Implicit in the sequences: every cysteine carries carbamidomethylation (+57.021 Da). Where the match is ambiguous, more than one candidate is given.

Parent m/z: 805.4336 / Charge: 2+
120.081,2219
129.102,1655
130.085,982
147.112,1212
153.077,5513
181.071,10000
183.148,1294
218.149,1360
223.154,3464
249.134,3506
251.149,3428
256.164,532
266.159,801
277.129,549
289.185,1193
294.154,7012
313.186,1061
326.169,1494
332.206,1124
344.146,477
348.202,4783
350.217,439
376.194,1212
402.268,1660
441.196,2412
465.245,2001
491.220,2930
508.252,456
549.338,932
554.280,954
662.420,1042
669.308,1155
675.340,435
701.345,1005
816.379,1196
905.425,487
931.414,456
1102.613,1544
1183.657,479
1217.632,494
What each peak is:
- 147.112: y1+
- 218.149: y2+
- 289.185: y3+
- 402.268: y4+
- 549.338: y5+
- 662.420: y6+
- 1102.613: y10+
- 1217.632: y11+
- 181.071: b1+
- 294.154: b2+
- 508.252: b4+
- 129.102: y1-H2O+
- 130.085: y1-NH3+
- 153.077: a1+
- 266.159: a2+
- 256.164: internal LAA
- 326.169: internal DPI
- 344.146: internal IDD
- 441.196: internal DPID
- 554.280: internal PIDDL
- 701.345: internal PIDDLF
- 120.081: imm F
Top hit: (+43.01)-HLVDPIDDLFLAAK
ID confidence: firm
PTMs: carbamylation on the N-terminus
Matched intensity: 60%
Bonds covered: 10 of 13
Taxon: Homo sapiens
Precursor neutral mass: 1608.853 Da
Order taken from the database: P5-D8

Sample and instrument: The sample analysed here came from Homo sapiens. The sample: material: lung tissue; clinical group: lung squamous cell carcinoma tumor; method: label-free LC-MS/MS, Q Exactive, basic reversed-phase fractionation; fraction: bRPLC fraction 10. Digestion: trypsin. Fragmentation method: HCD.